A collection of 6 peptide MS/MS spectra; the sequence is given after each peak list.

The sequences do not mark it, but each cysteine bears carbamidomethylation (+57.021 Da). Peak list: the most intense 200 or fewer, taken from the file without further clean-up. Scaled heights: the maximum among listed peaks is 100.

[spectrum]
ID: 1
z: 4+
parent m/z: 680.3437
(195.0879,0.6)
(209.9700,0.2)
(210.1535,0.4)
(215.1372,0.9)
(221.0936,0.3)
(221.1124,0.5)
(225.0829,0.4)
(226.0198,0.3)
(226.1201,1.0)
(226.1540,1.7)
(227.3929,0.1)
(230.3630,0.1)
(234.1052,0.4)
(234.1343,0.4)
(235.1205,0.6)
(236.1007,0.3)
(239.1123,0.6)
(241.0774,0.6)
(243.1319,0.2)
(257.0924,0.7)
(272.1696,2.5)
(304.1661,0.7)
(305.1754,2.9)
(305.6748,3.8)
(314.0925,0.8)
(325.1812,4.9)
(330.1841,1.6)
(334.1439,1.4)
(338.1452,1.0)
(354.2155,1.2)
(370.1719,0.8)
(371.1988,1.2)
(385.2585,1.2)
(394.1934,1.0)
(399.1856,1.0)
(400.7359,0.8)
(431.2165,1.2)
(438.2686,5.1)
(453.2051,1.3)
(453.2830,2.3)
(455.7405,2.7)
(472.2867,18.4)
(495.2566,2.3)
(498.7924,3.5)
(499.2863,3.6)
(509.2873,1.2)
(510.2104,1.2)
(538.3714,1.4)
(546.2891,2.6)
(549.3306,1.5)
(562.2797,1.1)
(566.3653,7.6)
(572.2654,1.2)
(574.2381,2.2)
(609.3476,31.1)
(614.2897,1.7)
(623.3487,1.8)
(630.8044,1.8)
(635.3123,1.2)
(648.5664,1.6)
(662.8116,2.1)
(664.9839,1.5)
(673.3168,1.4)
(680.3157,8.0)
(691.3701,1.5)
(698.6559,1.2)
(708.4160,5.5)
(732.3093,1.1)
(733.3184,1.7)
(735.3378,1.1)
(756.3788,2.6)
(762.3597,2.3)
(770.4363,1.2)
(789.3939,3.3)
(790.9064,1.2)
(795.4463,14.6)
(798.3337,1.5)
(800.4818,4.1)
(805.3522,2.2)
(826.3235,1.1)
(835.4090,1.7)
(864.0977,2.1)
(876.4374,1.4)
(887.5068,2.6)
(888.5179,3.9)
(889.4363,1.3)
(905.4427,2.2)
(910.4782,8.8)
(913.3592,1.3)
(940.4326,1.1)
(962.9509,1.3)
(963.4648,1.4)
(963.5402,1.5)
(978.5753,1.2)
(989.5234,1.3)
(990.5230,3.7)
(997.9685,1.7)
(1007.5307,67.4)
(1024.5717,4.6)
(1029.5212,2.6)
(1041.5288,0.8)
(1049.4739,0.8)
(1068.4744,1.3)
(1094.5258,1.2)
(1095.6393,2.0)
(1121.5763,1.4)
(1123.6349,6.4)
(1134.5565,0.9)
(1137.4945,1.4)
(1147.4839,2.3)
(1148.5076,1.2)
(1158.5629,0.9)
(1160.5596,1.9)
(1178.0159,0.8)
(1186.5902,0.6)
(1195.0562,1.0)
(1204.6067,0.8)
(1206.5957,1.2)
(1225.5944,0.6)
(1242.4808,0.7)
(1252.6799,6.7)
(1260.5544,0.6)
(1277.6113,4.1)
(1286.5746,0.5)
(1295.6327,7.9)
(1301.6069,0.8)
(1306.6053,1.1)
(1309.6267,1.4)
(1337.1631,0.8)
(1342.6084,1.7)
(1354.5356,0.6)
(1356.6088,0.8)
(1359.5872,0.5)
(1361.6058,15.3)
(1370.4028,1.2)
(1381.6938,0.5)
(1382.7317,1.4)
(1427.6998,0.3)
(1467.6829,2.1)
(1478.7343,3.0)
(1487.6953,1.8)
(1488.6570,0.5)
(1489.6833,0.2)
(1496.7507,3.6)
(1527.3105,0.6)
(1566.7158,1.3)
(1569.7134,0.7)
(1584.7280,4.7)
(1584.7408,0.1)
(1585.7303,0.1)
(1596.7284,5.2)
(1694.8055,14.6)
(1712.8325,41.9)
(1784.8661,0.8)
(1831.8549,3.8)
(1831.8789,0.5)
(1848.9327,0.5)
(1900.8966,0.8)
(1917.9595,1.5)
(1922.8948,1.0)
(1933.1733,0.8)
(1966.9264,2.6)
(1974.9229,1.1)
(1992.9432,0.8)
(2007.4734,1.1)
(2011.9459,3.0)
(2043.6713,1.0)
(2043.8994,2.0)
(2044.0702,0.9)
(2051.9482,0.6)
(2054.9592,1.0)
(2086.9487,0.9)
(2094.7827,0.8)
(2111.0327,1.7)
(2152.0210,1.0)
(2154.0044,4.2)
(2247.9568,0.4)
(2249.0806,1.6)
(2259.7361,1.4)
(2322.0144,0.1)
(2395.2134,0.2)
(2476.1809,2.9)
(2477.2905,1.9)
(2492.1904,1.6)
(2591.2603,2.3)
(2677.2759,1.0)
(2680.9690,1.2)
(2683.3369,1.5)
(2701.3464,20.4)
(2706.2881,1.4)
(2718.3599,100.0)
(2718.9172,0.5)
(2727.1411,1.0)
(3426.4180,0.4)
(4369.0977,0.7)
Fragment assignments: 2718.3599 = p, 1007.5307 = b9-NH3, 1712.8325 = b15, 609.3476 = y5, 472.2867 = y4, 795.4463 = y7, 1694.8055 = y15, 1295.6327 = y23 2+, 566.3653 = b5, 1252.6799 = b11, 1123.6349 = b10, 708.4160 = y6, 438.2686 = int(PQVL), 1024.5717 = b9, 800.4818 = b7, 1831.8549 = y16, 1496.7507 = b13, 1478.7343 = b13-H2O, 305.1754 = y5 2+, 2476.1809 = y22-NH3, 887.5068 = b8, 272.1696 = y2, 453.2830 = b4, 495.2566 = y9-NH3 2+, 905.4427 = b16 2+, 864.0977 = y23 3+, 1095.6393 = a10, 226.1540 = b2, 2249.0806 = y20-NH3, 691.3701 = b12 2+, 549.3306 = b5-NH3, 1121.5763 = y10, 538.3714 = a5, 1068.4744 = y19-NH3 2+, 989.5234 = y9-NH3, 385.2585 = y3, 354.2155 = b3, 226.1201 = int(PQ), 1158.5629 = b21-H2O 2+, 1992.9432 = b18-H2O, 1204.6067 = y11-H2O, 400.7359 = b7 2+, 1900.8966 = y17-H2O, 235.1205 = int(PH)
Match: KPQVLPHSHVEEDTDPNSVHSIPR (99%)
Theoretical neutral mass: 2717.3521 Da
Precursor mass error: -2.4 ppm
Intensity explained: 61%
Protein match: Fibulin-2 (FBLN2, P98095)

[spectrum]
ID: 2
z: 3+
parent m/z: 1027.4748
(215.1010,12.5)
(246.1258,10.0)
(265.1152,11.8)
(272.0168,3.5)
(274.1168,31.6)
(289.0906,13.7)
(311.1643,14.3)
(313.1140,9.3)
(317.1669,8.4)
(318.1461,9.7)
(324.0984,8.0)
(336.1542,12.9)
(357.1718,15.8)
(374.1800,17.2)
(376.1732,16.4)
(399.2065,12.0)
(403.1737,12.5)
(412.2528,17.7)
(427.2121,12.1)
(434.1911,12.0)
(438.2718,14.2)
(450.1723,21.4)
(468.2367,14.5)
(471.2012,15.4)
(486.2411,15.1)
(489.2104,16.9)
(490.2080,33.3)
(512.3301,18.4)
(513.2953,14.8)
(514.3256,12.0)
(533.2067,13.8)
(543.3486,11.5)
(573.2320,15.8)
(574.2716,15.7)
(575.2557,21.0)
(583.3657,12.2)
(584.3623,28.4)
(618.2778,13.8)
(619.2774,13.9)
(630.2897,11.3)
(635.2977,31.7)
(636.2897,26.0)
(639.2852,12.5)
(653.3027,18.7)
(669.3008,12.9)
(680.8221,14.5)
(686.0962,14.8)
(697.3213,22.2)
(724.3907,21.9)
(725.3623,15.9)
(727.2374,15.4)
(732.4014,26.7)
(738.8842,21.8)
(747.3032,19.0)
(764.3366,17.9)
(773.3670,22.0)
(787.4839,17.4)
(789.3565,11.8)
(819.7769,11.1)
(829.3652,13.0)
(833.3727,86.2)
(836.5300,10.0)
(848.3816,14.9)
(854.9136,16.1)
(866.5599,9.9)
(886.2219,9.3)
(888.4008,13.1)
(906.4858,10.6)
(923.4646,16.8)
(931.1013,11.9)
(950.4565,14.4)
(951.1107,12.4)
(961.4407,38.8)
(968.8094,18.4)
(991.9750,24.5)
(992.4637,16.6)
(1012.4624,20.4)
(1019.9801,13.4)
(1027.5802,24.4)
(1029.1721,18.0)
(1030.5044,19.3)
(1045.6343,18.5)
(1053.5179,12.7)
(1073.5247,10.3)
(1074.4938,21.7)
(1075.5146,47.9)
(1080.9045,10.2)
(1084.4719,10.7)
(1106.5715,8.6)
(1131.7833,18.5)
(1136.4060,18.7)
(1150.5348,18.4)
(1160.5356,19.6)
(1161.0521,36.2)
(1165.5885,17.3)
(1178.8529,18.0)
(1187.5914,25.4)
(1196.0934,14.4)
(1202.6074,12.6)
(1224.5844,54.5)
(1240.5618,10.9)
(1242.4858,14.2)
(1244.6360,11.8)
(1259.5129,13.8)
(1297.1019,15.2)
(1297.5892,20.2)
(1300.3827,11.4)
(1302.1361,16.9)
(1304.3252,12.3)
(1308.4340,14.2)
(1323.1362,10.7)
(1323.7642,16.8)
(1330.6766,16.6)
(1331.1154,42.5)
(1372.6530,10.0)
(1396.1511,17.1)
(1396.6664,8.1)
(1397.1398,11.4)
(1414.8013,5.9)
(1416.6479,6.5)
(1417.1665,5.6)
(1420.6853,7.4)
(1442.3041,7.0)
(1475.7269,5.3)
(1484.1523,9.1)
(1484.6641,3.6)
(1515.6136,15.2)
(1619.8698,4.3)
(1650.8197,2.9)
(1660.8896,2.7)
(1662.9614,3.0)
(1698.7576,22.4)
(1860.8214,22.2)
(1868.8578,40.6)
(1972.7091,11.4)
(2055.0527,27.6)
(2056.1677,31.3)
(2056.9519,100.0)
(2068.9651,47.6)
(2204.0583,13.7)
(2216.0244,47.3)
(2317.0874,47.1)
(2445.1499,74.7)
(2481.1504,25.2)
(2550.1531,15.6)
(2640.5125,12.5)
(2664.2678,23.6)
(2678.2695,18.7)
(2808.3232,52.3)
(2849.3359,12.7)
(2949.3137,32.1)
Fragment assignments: 833.3727 = y6, 2445.1499 = y21, 2068.9651 = y18, 2216.0244 = y19, 2317.0874 = y20, 1331.1154 = y23-H2O 2+, 1868.8578 = y16, 961.4407 = y8, 2949.3137 = y25-H2O, 274.1168 = b2, 636.2897 = b5, 1187.5914 = y10, 773.3670 = y14 2+, 1074.4938 = y9, 450.1723 = y3, 1012.4624 = b8, 747.3032 = b6-NH3, 1150.5348 = y20-NH3 2+, 764.3366 = b6, 374.1800 = a3, 1396.1511 = b24 2+, 489.2104 = b4, 854.9136 = y15 2+, 471.2012 = b4-H2O, 618.2778 = b5-H2O, 336.1542 = int(TFS), 1244.6360 = y11, 246.1258 = a2, 318.1461 = int(TFS-H2O), 1484.1523 = y25 2+, 1484.6641 = y25 2+ iso1
Match: LCQSFQTFSICYAETGLLGAHFVCDR (99%)
Theoretical neutral mass: 3079.3990 Da
Precursor mass error: +1.1 ppm
Intensity explained: 30%
Protein match: Cytochrome b-c1 complex subunit 1, mitochondrial (UQCRC1, P31930)

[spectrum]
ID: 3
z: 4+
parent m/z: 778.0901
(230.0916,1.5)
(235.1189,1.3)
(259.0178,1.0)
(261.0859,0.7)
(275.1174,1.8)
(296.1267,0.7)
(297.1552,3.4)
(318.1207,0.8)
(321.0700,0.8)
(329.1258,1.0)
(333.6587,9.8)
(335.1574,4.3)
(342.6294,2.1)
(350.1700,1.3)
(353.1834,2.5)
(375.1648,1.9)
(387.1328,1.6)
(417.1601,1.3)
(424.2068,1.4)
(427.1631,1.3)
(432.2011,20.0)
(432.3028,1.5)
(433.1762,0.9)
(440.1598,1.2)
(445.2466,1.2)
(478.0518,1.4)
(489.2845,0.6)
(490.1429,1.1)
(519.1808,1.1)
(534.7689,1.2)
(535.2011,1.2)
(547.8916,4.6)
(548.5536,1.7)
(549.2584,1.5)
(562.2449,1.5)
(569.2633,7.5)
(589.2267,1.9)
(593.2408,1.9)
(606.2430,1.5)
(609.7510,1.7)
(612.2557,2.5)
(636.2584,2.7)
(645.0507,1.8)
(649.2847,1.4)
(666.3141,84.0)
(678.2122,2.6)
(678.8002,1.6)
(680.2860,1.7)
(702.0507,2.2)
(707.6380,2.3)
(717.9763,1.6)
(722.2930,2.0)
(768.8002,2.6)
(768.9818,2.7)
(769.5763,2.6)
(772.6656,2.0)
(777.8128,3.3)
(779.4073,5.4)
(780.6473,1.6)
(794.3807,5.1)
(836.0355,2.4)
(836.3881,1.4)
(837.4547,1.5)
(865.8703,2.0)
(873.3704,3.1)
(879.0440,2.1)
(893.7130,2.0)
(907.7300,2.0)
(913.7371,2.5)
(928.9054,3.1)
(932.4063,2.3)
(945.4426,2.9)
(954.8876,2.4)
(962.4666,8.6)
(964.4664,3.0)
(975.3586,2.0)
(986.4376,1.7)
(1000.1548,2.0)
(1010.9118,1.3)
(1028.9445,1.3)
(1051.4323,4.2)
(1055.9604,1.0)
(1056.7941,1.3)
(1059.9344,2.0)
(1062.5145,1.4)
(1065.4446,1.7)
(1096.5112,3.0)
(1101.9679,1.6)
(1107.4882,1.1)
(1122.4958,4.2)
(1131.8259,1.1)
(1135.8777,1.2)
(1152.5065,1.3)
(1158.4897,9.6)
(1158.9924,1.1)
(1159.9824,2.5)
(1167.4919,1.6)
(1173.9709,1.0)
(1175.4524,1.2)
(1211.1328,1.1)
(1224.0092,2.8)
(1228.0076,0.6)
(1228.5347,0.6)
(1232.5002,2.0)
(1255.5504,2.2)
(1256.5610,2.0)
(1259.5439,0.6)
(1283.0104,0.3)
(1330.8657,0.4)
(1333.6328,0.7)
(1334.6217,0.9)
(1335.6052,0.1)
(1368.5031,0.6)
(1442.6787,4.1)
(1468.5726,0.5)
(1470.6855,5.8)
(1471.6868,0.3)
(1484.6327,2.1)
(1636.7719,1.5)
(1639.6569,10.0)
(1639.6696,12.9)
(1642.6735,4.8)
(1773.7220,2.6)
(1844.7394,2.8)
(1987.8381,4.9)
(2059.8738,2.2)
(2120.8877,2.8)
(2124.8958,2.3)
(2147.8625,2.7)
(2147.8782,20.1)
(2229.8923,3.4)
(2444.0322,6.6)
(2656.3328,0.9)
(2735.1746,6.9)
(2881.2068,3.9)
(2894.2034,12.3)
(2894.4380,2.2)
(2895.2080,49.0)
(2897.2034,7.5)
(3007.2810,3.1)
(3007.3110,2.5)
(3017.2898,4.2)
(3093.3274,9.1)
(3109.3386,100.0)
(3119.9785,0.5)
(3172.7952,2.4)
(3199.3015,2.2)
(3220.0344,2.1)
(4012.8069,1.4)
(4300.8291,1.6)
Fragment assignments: 3109.3386 = p, 666.3141 = y5, 2895.2080 = y24, 432.2011 = y3, 1639.6569 = y13, 333.6587 = y5 2+, 1158.4897 = b20 2+, 962.4666 = y8, 569.2633 = y4, 2735.1746 = y23, 2444.0322 = b21, 1470.6855 = b13, 794.3807 = y6, 1987.8381 = b17, 335.1574 = y2, 1122.4958 = y9, 1442.6787 = a13, 297.1552 = int(PAQ), 2229.8923 = y18-NH3, 928.9054 = b16 2+, 945.4426 = y8-NH3, 2147.8625 = b18, 772.6656 = b20 3+, 375.1648 = b3, 1065.4446 = b18-H2O 2+, 387.1328 = int(PCE), 606.2430 = b5, 649.2847 = y5-NH3, 235.1189 = int(HP), 1152.5065 = y19 2+, 535.2011 = b4, 1158.9924 = b20 2+ iso1, 318.1207 = y2-NH3, 321.0700 = int(CC), 1333.6328 = b12, 1471.6868 = b13 iso1
Match: TLCCATVGRAWGHPCEMCPAQPHPCR (90%)
Theoretical neutral mass: 3108.3180 Da
Precursor mass error: +4.3 ppm
Intensity explained: 58%
Protein match: Fibrillin-1 (FBN1, P35555)

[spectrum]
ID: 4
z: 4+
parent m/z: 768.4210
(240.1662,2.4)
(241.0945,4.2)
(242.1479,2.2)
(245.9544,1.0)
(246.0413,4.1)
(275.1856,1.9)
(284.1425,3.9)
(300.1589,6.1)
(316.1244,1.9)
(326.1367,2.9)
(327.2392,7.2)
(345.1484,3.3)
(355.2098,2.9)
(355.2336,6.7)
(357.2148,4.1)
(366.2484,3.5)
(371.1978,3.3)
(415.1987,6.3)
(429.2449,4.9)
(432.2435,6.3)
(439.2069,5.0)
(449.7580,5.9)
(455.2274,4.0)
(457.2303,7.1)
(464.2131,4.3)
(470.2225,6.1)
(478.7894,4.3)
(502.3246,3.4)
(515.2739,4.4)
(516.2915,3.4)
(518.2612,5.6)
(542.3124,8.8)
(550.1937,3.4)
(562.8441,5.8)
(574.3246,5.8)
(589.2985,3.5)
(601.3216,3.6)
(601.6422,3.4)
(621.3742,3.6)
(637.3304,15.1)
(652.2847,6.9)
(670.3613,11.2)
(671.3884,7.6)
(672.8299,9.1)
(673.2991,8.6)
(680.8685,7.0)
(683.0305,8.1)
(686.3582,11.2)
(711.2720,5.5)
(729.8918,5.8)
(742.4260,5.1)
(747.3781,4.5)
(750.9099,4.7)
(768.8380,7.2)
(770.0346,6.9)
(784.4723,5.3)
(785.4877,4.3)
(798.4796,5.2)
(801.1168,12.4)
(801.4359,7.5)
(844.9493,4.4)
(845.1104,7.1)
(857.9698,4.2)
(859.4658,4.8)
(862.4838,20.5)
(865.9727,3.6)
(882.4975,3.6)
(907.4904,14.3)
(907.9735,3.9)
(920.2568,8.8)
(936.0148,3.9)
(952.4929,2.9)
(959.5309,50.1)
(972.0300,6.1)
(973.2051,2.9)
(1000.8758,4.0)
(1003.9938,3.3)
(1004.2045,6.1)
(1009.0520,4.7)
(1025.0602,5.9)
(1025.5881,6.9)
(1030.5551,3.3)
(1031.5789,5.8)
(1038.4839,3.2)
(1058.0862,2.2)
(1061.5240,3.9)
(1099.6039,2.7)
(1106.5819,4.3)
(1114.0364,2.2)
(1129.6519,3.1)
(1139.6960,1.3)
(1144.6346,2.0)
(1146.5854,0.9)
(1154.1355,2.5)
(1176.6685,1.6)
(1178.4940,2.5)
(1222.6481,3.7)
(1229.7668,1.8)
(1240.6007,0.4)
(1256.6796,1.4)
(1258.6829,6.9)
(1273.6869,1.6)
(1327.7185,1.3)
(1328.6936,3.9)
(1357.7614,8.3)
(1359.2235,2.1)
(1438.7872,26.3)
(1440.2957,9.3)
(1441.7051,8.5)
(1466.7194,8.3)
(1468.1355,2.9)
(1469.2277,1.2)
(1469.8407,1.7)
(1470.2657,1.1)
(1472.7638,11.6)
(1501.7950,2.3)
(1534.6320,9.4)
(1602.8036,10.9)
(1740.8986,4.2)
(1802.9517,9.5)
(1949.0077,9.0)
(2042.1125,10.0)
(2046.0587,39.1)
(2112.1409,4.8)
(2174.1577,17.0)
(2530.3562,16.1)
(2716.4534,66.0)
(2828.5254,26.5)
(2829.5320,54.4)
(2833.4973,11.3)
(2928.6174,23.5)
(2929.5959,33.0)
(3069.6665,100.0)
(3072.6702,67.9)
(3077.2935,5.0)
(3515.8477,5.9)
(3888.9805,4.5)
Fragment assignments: 2716.4534 = y23, 2829.5320 = y24, 959.5309 = y8, 2046.0587 = y18, 2928.6174 = y25, 862.4838 = y7, 2174.1577 = y19, 2530.3562 = y22, 637.3304 = y5, 801.1168 = y21 3+, 1472.7638 = y13, 670.3613 = b6, 686.3582 = int(PPKAYE), 1440.2957 = b26-NH3 2+, 1949.0077 = y17, 1357.7614 = y12, 327.2392 = a4, 457.2303 = int(IEDV), 1258.6829 = y11, 355.2336 = b4, 415.1987 = int(WEV), 300.1589 = int(EVA), 2112.1409 = b19, 857.9698 = y15 2+, 357.2148 = int(EVK), 601.3216 = y16 3+, 589.2985 = int(PKAYE), 1030.5551 = y9, 1129.6519 = y10, 242.1479 = b3, 1144.6346 = b21-H2O 2+, 1469.8407 = b13, 1256.6796 = y22-H2O 2+
Match: AAVLWEVKKPFSIEDVEVAPPKAYEVR (99%)
Theoretical neutral mass: 3069.6539 Da
Precursor mass error: +0.3 ppm
Intensity explained: 38%
Protein match: All-trans-retinol dehydrogenase [NAD(+)] ADH1B (ADH1B, P00325)

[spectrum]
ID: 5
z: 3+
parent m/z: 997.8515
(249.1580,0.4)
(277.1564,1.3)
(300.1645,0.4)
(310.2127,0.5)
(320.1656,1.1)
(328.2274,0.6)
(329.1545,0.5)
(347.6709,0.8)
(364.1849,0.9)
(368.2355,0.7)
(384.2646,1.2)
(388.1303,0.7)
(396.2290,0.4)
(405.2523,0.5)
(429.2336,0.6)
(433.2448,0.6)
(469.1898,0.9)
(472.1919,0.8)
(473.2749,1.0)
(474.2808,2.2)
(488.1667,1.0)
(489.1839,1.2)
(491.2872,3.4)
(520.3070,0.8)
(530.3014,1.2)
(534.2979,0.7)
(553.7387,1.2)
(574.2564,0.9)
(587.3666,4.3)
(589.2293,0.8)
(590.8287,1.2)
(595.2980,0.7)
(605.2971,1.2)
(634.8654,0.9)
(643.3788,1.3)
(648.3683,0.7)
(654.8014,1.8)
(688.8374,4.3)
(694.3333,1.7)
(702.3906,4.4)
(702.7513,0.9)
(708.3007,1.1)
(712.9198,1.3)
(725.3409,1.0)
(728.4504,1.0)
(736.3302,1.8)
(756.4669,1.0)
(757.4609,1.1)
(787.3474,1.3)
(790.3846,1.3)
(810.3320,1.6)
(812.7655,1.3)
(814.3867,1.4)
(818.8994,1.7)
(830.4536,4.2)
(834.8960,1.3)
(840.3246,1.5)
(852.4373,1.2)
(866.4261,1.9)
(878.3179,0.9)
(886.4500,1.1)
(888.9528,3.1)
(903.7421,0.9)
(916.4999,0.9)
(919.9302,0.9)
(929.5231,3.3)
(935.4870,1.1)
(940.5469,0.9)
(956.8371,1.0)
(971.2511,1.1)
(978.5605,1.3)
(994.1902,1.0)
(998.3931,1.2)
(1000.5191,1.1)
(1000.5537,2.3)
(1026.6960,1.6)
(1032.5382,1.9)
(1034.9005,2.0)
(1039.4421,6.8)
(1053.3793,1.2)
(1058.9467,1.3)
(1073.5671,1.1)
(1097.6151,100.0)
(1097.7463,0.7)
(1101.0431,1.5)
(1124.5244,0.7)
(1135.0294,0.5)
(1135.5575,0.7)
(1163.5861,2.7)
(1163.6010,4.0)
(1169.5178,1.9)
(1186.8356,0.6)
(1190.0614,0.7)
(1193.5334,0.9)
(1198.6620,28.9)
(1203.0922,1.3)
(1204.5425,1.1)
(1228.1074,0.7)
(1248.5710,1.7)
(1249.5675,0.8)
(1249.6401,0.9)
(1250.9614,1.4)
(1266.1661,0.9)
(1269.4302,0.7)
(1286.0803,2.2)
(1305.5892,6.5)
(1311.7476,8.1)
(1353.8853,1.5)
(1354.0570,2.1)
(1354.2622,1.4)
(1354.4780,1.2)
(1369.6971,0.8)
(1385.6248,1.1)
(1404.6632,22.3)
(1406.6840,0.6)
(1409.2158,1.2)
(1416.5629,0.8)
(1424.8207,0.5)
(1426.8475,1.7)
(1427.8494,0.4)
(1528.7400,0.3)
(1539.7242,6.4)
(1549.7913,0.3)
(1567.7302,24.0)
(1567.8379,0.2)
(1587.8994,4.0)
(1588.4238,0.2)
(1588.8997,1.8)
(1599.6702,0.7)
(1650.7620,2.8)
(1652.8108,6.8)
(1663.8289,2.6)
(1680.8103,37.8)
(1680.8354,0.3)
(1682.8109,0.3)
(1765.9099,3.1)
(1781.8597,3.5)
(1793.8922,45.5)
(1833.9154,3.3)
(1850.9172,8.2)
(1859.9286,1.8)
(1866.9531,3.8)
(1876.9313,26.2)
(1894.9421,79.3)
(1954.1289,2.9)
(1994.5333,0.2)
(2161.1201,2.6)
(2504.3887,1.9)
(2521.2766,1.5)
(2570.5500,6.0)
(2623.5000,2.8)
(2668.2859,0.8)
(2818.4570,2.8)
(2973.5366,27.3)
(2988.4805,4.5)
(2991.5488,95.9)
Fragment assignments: 1097.6151 = y9, 2991.5488 = p, 1894.9421 = b17, 1793.8922 = b16, 1680.8103 = b15, 1198.6620 = y10, 1876.9313 = b17-H2O, 1567.7302 = b14, 1404.6632 = b13, 1311.7476 = y11, 1652.8108 = a15, 1305.5892 = b12, 1539.7242 = a14, 702.3906 = y5, 587.3666 = y4, 830.4536 = y6, 1587.8994 = y13, 1866.9531 = a17, 491.2872 = int(YLLT), 929.5231 = y7, 1765.9099 = a16, 1954.1289 = y17, 1000.5537 = y8, 474.2808 = y3, 2504.3887 = y22, 1588.8997 = y13 iso1, 1248.5710 = b11, 1203.0922 = b22 2+, 712.9198 = y12 2+, 277.1564 = int(YL), 643.3788 = int(PLGVYL), 530.3014 = int(PLGVY), 1409.2158 = b25 2+, 590.8287 = y10-H2O 2+, 1249.5675 = b11 iso1, 433.2448 = int(LGVY), 1424.8207 = y12
Match: TPECPSHTQPLGVYLLTPAVQDLWLR (98%)
Theoretical neutral mass: 2990.5324 Da
Precursor mass error: +0.1 ppm
Intensity explained: 74%

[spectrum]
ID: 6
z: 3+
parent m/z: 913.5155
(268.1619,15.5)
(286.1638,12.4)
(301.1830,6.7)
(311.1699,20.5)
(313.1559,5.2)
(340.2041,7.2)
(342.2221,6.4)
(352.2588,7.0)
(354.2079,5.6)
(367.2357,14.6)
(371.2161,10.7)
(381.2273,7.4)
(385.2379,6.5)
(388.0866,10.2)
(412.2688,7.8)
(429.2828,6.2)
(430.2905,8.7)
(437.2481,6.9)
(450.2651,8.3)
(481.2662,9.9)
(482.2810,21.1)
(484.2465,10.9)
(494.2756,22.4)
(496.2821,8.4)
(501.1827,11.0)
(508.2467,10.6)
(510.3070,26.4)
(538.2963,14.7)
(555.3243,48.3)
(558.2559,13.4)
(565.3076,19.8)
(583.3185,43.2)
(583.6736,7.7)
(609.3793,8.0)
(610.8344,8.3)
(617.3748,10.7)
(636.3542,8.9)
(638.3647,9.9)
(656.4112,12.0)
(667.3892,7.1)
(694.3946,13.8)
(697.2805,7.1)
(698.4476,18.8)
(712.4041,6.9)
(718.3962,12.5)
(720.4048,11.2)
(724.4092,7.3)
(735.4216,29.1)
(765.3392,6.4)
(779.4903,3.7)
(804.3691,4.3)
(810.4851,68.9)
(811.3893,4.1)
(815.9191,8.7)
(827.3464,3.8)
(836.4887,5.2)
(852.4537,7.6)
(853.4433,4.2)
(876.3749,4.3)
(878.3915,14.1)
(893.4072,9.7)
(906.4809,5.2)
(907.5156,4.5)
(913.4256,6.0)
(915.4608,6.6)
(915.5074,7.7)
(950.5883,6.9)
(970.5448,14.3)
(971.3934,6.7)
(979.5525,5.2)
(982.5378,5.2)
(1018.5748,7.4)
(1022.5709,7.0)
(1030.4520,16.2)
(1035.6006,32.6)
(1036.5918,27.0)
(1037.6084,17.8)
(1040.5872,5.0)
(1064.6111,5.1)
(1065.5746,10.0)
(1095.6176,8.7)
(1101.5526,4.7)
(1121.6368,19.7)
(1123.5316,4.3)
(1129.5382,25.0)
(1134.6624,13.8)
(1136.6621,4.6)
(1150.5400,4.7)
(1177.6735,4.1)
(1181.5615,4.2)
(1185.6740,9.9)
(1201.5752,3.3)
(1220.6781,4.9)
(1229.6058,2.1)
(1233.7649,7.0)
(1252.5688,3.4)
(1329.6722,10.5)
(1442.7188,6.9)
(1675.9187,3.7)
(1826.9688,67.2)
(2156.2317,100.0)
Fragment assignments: 2156.2317 = y25, 810.4851 = y9, 555.3243 = a8, 583.3185 = b8, 1035.6006 = y11, 510.3070 = int(PGAGVK), 311.1699 = int(GGVP), 565.3076 = b8-H2O, 367.2357 = int(AVVP), 1134.6624 = y12, 656.4112 = y7, 484.2465 = b7, 617.3748 = y13 2+, 1018.5748 = y11-NH3, 301.1830 = y3, 429.2828 = y4, 907.5156 = p-H2O 3+, 1675.9187 = y19
Match: AGAGLGGVPGVGGLGVSAGAVVPQPGAGVKPGK (90%)
Theoretical neutral mass: 2737.5239 Da
Precursor mass error: +0.3 ppm
Intensity explained: 36%
Protein match: Elastin (ELN, P15502)

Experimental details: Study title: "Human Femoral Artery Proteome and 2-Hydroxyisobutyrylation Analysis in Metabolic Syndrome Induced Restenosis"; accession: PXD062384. Source species: Homo sapiens. The proteins had been digested by trypsin. MS used: timsTOF Pro. Fragment peaks have been charge-reduced to 1+ wherever their charge could be determined.